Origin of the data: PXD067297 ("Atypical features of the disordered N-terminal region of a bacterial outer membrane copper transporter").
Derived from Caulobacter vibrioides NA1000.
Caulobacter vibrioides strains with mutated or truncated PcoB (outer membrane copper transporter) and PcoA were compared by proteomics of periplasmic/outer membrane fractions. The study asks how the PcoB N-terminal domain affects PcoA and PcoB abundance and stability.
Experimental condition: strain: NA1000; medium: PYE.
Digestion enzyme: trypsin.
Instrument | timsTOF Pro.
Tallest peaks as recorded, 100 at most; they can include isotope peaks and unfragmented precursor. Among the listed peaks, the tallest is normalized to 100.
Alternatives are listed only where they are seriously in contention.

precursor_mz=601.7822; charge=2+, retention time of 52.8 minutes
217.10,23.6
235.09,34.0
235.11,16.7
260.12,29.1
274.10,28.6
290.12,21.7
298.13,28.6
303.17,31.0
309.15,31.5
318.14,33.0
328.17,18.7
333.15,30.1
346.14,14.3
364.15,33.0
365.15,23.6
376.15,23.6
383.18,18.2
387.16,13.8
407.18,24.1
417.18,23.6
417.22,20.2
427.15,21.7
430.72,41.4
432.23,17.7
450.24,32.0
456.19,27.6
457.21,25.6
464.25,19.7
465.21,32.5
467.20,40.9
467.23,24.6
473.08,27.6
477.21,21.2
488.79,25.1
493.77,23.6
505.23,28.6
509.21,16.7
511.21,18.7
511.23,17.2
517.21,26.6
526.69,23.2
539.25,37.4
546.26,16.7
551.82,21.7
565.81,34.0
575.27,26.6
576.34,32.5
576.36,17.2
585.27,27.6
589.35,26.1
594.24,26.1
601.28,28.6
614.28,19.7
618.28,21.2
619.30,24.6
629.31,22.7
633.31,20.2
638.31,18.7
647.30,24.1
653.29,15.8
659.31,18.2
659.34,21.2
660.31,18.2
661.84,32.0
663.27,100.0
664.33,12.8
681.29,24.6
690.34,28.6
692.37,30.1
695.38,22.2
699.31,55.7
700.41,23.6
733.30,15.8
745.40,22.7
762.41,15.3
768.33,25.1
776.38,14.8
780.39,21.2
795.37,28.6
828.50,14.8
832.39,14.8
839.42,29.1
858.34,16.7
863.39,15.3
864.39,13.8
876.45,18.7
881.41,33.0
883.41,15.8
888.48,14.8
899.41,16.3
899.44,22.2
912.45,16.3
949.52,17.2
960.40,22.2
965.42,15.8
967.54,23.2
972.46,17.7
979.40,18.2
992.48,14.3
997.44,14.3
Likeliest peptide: DFTFTSLSDAV
Assignment confidence: probable
Mods: none
Calculated monoisotopic mass: 1201.5503 Da
Precursor mass error: -0.4 ppm
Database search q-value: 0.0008
Protein match: TldD/PmbA family protein (CCNA_02915, A0A0H3CB00)
Residues: 431-441
Species: Caulobacter vibrioides
Measured neutral mass: 1201.550 Da
What each peak is: 699.31: b6, 364.15: b3, 881.41: b8-H2O, 839.42: y8, 681.29: b6-H2O, 511.21: b4, 235.11: a2, 899.41: b8, 346.14: b3-H2O